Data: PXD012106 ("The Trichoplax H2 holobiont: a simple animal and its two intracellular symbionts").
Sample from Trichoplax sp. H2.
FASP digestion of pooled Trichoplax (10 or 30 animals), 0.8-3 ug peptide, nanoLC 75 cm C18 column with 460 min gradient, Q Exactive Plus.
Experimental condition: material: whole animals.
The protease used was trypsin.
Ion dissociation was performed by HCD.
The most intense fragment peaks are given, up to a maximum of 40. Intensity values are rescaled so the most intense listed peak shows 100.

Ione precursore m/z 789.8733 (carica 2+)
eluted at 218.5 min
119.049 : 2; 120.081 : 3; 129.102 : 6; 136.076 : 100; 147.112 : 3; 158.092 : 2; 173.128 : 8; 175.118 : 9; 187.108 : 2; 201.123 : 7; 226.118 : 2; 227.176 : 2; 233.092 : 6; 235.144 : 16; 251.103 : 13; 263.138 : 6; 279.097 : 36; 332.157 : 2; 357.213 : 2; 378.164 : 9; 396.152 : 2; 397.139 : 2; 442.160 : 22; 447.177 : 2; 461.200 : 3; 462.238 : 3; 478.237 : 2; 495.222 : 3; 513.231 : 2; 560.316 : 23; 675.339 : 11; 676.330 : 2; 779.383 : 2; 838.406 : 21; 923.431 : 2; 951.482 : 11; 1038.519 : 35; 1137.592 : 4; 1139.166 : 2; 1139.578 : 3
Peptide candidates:
- YDYVSLYDGNTLR [0.99]
Modified residues: none | Elemental formula: C71H103N17O24 | Calculated mass: 1577.7362 Da | Intensity explained: 85% | Bonds covered: 8 of 12 | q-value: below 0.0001 | Source protein: CUB domain-containing protein (TRIADDRAFT_55983, B3RTN0) | Position in protein: 83-95 | Neutral mass: 1577.732 Da
Peaks accounted for: y1 175.118 | y5 560.316 | y6 675.339 | y7 838.406 | y8 951.482 | y9 1038.519 | y10 1137.592 | b2 279.097 | b3 442.160 | y1-NH3 158.092 | a2 251.103 | int SL-CO 173.128 | int VS 187.108 | int SL 201.123 | int YV-CO 235.144 | int YV 263.138 | int DYV 378.164 | Y immonium 136.076